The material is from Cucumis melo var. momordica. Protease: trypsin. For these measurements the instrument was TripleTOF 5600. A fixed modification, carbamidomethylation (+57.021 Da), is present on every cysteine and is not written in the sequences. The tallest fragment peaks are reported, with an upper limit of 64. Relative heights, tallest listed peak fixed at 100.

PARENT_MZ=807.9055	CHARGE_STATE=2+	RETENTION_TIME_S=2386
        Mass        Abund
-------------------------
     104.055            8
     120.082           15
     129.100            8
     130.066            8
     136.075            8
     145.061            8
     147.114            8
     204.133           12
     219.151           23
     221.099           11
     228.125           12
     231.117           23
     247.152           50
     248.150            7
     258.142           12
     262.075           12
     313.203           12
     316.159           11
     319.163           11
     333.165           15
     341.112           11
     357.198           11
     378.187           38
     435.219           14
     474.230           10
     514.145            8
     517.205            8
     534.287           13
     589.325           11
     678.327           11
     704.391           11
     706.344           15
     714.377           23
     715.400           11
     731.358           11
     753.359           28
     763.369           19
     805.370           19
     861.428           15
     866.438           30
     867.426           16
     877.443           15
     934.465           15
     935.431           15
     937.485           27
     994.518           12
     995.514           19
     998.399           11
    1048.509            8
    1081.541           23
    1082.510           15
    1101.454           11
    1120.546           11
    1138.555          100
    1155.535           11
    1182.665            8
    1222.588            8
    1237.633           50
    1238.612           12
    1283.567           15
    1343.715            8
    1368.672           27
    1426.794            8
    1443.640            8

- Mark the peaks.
  104.06 = imm. M; 120.08 = imm. F; 145.06 = int GS; 147.11 = y1; 219.15 = a2; 231.12 = int MV; 378.19 = b3; 678.33 = b7; 731.36 = b8-H2O; 753.36 = y6; 866.44 = y7; 937.49 = y8; 994.52 = y9; 1081.54 = y10; 1120.55 = y11-H2O; 1138.56 = y11; 1237.63 = y12; 1368.67 = y13

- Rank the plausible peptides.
  VFMVGSGALGCEFLK [firm, 99%]

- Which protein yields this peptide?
  E1 ubiquitin-activating enzyme (E5676_scaffold615G00120, A0A5A7VQ32), residues 567 to 581.

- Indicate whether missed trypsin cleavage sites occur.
  Count: 0.